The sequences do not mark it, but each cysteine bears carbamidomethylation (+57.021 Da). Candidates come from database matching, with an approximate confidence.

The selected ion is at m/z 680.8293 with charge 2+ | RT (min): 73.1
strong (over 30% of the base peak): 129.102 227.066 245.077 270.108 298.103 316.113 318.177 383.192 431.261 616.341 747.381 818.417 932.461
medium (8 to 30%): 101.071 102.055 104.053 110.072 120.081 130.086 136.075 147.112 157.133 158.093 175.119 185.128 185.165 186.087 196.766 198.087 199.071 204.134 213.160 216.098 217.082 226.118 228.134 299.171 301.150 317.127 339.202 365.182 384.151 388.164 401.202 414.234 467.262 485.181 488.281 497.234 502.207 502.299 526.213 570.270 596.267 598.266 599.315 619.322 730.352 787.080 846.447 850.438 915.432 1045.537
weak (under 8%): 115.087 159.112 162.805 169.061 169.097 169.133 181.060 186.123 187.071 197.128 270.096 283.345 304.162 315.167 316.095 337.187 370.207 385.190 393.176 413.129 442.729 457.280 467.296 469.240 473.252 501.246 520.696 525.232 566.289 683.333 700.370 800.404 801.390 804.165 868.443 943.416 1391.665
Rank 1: EDAINAMNALNGK
ID confidence: 0.99
Calculated mass: 1359.6453 Da | Precursor error: -0.9 ppm | Backbone bonds with an ion: 11 of 12 | Protein match: APOBEC1 complementation factor (a1cf, A0A8C4F0L1) | Organism: Dicentrarchus labrax | Neutral mass: 1359.644 Da | Residues the ladder does not order: E1-D2
Annotation:
932.461,y9+
747.381,y7+
316.113,b3+
245.077,b2+
298.103,b3-H2O+
318.177,y3+
616.341,y6+
818.417,y8+
227.066,b2-H2O+
129.102,y1-H2O+
431.261,y4+
157.133,AI-CO internal
596.267,b6-H2O+
301.150,y3-NH3+
102.055,a1+
204.134,y2+
502.299,y5+
299.171,AIN internal
1045.537,y10+
317.127,NAM internal
147.112,y1+
186.087,NA internal
915.432,y9-NH3+
130.086,y1-NH3+
401.202,y8-NH3++
730.352,y7-NH3+
185.128,AI internal
414.234,y4-NH3+
228.134,IN internal
104.053,immonium M
526.213,b5-NH3+
388.164,AMNA internal
158.093,NA-CO internal
217.082,a2+
599.315,y6-NH3+
186.123,y2-H2O+
370.207,AINA internal
525.232,b5-H2O+
801.390,y8-NH3+
187.071,DA internal

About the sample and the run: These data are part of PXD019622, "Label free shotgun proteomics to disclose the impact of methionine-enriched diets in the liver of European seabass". Sample: Dicentrarchus labrax. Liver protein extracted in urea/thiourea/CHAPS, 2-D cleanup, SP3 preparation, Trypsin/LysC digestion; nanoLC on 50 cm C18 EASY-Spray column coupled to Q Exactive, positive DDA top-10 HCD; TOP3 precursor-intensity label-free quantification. Proteins were subjected to digestion with trypsin. Tandem mass spectra were obtained on Q Exactive.